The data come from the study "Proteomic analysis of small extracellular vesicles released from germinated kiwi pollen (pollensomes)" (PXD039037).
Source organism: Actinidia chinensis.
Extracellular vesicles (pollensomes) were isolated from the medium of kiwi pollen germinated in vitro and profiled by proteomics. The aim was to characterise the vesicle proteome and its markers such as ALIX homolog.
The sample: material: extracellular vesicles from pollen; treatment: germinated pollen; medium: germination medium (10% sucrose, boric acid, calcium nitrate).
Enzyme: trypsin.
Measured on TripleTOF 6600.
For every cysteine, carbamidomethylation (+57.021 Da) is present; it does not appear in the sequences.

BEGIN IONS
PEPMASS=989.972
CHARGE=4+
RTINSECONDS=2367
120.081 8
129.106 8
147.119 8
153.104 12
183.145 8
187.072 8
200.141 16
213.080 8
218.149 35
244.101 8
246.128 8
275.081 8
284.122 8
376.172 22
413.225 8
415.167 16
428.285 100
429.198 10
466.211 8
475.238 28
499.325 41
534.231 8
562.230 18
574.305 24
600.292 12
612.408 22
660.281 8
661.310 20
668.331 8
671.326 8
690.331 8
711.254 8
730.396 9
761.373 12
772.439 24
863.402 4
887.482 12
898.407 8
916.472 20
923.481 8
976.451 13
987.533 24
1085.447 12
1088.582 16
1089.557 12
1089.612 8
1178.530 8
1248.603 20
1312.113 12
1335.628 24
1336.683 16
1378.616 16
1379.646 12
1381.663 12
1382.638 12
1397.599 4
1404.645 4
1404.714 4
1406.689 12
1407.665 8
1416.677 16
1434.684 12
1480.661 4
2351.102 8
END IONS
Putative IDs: {"DAPMFVVGVNEKEYESNIDIVSNASCTTNCLAPLAK": 0.99}
Mods: only the fixed ones
Chemical formula: C169H270N44O59S3
Theoretical neutral mass: 3955.8642 Da
Explained intensity: 61%
Source protein: Glyceraldehyde-3-phosphate dehydrogenase (CEY00_Acc05600, A0A2R6RJG7)
Peaks accounted for:
mz,ion
120.08,immonium F
187.07,b(2)
200.14,y(2)-H2O
218.15,y(2)
275.08,internal NC
284.12,b(3)
376.17,internal PMF
415.17,b(4)
428.29,y(4)
475.24,internal PMFV
499.33,y(5)
562.23,b(5)
574.31,internal PMFVV
612.41,y(6)
661.31,b(6)
668.33,y(12)^2
772.44,y(7)
898.41,b(16)^2
916.47,b(9)
976.45,y(26)^3
987.53,y(9)
1088.58,y(10)
1248.60,y(11)
1335.63,y(12)
1406.69,y(13)
1416.68,b(13)